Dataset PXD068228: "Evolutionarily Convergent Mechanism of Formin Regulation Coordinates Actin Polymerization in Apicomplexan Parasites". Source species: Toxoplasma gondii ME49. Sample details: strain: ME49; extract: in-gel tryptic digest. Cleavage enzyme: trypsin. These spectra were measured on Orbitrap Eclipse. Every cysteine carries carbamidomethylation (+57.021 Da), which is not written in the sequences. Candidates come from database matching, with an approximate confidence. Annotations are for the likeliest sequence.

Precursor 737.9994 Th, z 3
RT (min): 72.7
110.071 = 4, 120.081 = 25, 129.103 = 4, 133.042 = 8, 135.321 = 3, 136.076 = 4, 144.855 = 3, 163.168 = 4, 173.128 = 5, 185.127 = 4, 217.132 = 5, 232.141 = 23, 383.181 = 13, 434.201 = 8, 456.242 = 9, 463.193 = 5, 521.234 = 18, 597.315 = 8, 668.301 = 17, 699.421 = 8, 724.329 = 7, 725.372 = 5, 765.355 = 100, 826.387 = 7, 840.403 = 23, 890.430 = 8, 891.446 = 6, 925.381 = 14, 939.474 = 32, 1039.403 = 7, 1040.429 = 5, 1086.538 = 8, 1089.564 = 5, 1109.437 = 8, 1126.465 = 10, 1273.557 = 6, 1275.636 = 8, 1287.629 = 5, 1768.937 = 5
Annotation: 765.355 (y7); 939.474 (b8); 120.081 (imm. F); 840.403 (b7); 232.141 (y2); 521.234 (y5); 668.301 (y6); 925.381 (y8); 383.181 (y7++); 1126.465 (y10); 597.315 (b5); 1109.437 (y10-NH3); 1086.538 (b9); 133.042 (imm. C(cam)); 434.201 (y4); 724.329 (b12++); 1287.629 (b11); 725.372 (b6); 463.193 (y8++); 185.127 (b2); 110.071 (imm. H)
First choice: IAQHFQDVFSNCPFSSDGR 0.99
Modifications: only the fixed ones; Calculated monoisotopic mass: 2210.9804 Da; Precursor error: -1.8 ppm; Share of listed intensity explained: 78%; Cleavages seen: 12 of 18; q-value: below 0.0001; Protein match: RNA methyltransferase (TGME49_285950, S8F8I2); Organism: Toxoplasma gondii; Observed mass: 2210.976 Da; Stretches of unproven order: I1-A2, Q3-F5, S10-N11, S16-D17, G18-R19